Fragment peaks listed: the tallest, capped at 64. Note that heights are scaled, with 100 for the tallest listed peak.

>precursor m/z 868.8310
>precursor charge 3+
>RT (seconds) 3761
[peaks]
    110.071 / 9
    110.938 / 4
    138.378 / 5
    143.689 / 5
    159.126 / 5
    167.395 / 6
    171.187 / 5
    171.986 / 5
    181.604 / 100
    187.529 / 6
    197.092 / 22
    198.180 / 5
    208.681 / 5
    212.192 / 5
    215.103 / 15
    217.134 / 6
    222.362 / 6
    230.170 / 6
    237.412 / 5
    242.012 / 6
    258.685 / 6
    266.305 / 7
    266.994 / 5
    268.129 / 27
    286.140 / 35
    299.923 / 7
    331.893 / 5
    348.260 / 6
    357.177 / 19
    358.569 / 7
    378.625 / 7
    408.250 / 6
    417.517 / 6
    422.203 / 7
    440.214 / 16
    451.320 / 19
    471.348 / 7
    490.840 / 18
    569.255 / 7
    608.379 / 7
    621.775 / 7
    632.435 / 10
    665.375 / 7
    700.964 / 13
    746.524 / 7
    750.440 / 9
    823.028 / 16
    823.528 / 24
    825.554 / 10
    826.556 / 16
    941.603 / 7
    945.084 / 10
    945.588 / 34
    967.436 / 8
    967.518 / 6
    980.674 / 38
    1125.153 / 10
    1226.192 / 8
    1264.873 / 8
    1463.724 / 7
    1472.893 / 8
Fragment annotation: 110.07 [H immonium]; 197.09 [b2-H2O+]; 215.10 [b2+]; 268.13 [b3-H2O+]; 286.14 [b3+]; 357.18 [b4+]; 440.21 [b5-H2O+]; 451.32 [y1+]; 490.84 [y3++]; 569.26 [b6-H2O+]; 632.44 [y6++]; 665.38 [int PFHGLL]; 700.96 [y7++]; 823.03 [y9++]; 823.53 [y9++ isotope]; 945.08 [y11++]; 980.67 [y3+]
Proposed sequence: (+42.01)-ATAATEEPFPFHGLLPK(+304.21)K(+304.21), almost certain
Modifications: acetylation on the N-terminus, a TMTpro tag on K17 and a TMTpro tag on K18
Monoisotopic mass: 2603.4609 Da
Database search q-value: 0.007
Measured neutral mass: 2603.471 Da
Order taken from the database: A1-T2, T5-E7, P8-F9, P10-F11, G13-L15, P16-K17

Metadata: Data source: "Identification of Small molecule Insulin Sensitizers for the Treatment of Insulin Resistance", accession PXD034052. Derived from Mus musculus. Recorded for this sample: multiplex: pooled TMTpro-16plex channels of mixed experimental conditions. Digestion was done with trypsin. Instrument: Orbitrap Eclipse; fragmentation: HCD.